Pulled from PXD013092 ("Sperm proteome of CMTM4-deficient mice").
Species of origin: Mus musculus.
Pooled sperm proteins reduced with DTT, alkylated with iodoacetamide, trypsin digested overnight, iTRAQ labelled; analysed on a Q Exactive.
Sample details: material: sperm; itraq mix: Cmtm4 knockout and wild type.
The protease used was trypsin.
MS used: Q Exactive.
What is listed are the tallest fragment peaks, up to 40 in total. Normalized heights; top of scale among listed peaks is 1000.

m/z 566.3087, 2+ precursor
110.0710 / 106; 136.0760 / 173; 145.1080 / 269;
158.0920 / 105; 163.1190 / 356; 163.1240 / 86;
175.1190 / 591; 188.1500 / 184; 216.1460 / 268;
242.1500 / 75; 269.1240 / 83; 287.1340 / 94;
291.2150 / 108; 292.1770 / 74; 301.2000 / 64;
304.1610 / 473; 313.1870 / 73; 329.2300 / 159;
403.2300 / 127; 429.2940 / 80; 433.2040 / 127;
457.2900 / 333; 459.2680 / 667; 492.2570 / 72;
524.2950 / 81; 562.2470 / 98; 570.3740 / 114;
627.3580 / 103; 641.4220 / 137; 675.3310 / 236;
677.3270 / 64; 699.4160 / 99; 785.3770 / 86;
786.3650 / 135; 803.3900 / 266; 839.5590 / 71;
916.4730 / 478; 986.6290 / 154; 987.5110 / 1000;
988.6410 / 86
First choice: [+144.1021]-ALQLEEER, 99%
Bond coverage: 7 of 7
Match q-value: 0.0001
Taxon: Mus musculus
Observed mass: 1130.603 Da
Order taken from the database: none
Explained peaks: y1 at 175.1190; y7 at 916.4730; y2 at 304.1610; b3 at 457.2900; whole tag at 145.1080; b1 at 216.1460; y6 at 803.3900; y5 at 675.3310; a1 at 188.1500; b2 at 329.2300; y6-NH3 at 786.3650; y3 at 433.2040; b4 at 570.3740; y1-NH3 at 158.0920; b5 at 699.4160; y4 at 562.2470; y2-NH3 at 287.1340; y6-H2O at 785.3770; a3 at 429.2940; internal-LQ at 242.1500